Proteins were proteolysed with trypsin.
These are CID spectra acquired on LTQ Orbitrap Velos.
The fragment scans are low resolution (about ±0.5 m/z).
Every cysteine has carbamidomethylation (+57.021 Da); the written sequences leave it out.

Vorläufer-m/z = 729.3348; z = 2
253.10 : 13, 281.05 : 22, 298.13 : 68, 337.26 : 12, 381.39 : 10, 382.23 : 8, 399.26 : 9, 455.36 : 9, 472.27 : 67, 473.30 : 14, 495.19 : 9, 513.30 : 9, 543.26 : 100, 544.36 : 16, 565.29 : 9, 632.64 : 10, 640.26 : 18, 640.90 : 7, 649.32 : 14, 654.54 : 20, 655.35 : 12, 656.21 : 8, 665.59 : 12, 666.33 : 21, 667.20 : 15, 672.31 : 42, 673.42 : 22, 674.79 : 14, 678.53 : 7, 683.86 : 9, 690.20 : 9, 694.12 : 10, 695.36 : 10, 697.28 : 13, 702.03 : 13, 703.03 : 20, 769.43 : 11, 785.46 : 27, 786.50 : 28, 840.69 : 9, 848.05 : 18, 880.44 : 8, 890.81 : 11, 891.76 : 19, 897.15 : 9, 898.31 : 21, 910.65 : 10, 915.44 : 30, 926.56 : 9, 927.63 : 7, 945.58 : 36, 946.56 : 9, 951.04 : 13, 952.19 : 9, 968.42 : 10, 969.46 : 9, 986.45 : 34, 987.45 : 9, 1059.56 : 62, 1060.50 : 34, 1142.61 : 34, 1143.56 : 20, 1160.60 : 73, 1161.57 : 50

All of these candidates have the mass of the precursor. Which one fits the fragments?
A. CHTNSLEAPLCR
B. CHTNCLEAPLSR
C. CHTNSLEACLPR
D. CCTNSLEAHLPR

Pick B, CHTNCLEAPLSR. Count of matched b and y ions: 8 for A, 14 for B, 8 for C and 1 for D.

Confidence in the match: very strong, 99%
Fragment assignments:
b2 298.13
b3 399.26
y4-NH3 455.36
y4 472.27
y4 M+1 473.30
b4-H2O 495.19
b4 513.30
y5 543.26
y5 M+1 544.36
y11^2 649.32
y6 672.31
y7 785.46
b6 786.50
b7-NH3 898.31
b7 915.44
y8 945.58
y8 M+1 946.56
b8-H2O 968.42
b8 986.45
b8 M+1 987.45
y9 1059.56
y9 M+1 1060.50
y10 1160.60
y10 M+1 1161.57